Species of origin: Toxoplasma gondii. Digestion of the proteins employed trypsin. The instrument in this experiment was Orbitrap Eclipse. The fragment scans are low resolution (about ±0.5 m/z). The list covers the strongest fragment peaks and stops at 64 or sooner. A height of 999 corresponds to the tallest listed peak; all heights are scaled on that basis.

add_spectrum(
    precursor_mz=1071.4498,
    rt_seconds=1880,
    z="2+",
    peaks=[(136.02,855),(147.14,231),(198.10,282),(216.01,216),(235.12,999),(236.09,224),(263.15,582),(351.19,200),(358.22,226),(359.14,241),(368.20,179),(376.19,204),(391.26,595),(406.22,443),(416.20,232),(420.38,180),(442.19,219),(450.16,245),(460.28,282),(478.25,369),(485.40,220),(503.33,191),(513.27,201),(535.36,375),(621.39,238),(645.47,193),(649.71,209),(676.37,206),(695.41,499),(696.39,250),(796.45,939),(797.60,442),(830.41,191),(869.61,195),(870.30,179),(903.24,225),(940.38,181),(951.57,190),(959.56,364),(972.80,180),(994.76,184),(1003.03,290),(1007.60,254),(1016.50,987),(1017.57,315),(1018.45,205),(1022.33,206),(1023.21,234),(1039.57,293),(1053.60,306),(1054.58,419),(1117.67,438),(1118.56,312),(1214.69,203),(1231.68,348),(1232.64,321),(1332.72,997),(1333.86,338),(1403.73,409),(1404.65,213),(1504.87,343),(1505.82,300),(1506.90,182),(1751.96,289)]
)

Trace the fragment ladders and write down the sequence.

Precursor (2+) at m/z 1071.4498: neutral mass 2140.885 Da.

Stepping through the y ions from the C-terminus, beginning from water plus a proton (19.018):
y1 147.14: +128.12 = K/Q
y3 406.22: +259.08 = a gap that could be C(+57.02) + V, or K/Q + M
y4 535.36: +129.14 = E
y5 695.41: +160.05 = C(+57.02)
y6 796.45: +101.04 = T
y7 959.56: +163.11 = Y
y8 1016.50: +56.94 = G
y9 1117.67: +101.17 = T
y10 1231.68: +114.01 = N
y11 1332.72: +101.04 = T
y12 1403.73: +71.01 = A
y13 1504.87: +101.14 = T
y15 1751.96: +247.09 = a gap that could be C(+57.02) + S
Taking the last y ion from MH+ leaves 389.93 = an open gap

We read the b series from the N-terminus, starting from a proton (1.007):
b2 263.15: +262.14 = a gap that could be D + F, or D + M(+15.99), or M + M, or V + Y
b3 391.26: +128.11 = K/Q
b4 478.25: +86.99 = S

From b 478.25, y 1504.87 and the neutral mass: 159.78 = C(+57.02)

Together the steps give {262.14}(K/Q)SC(cam)TATNTGYTC(cam)E{259.08}(K/Q), with each open stretch written as its mass.

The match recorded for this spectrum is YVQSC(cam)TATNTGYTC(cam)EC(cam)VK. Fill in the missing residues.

262.14 = YV (calculated 262.132)
259.08 = C(cam)V (calculated 259.099)
Whole peptide: calculated 2140.886 Da, measured 2140.885.

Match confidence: secure
Annotation: 147.14 is y1; 235.12 is a2; 263.15 is b2; 391.26 is b3; 406.22 is y3; 460.28 is b4-18; 478.25 is b4; 535.36 is y4; 621.39 is b5-17; 695.41 is y5; 696.39 is y5 isotope; 796.45 is y6; 797.60 is y6 isotope; 940.38 is y16^2+; 959.56 is y7; 1007.60 is b9-18; 1016.50 is y8; 1017.57 is y8 isotope; 1117.67 is y9; 1118.56 is y9 isotope; 1214.69 is y10-17; 1231.68 is y10; 1232.64 is y10 isotope; 1332.72 is y11; 1333.86 is y11 isotope; 1403.73 is y12; 1404.65 is y12 isotope; 1504.87 is y13; 1505.82 is y13 isotope; 1751.96 is y15